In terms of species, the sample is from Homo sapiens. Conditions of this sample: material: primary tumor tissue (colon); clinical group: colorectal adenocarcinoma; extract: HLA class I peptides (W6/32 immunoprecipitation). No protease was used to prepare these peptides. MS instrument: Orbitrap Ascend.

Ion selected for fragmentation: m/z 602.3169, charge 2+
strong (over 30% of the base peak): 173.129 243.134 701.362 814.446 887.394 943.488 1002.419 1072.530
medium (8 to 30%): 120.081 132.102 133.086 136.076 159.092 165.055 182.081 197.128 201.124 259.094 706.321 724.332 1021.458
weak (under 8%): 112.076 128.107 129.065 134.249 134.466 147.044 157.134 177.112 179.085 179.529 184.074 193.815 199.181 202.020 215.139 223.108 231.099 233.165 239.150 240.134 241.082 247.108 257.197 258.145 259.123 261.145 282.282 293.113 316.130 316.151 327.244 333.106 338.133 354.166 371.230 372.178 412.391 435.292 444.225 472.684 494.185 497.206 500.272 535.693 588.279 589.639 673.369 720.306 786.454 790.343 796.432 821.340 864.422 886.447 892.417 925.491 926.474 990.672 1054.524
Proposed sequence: KEWSGLLEEL, 99%
Modifications: none; Elemental formula: C55H86N12O18; Monoisotopic mass: 1202.6183 Da; Error: +0.8 ppm; Matched intensity: 36%; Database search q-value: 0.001
Labelled peaks:
132.102: y(1)
159.092: imm W
240.134: b(2)-H2O
243.134: y(2)-H2O
258.145: b(2)
261.145: y(2)
371.230: internal-SGLL
372.178: y(3)-H2O
444.225: b(3)
588.279: b(5)
673.369: a(6)
701.362: b(6)
786.454: a(7)
796.432: b(7)-H2O
814.446: b(7)
943.488: b(8)
1054.524: b(9)-H2O
1072.530: b(9)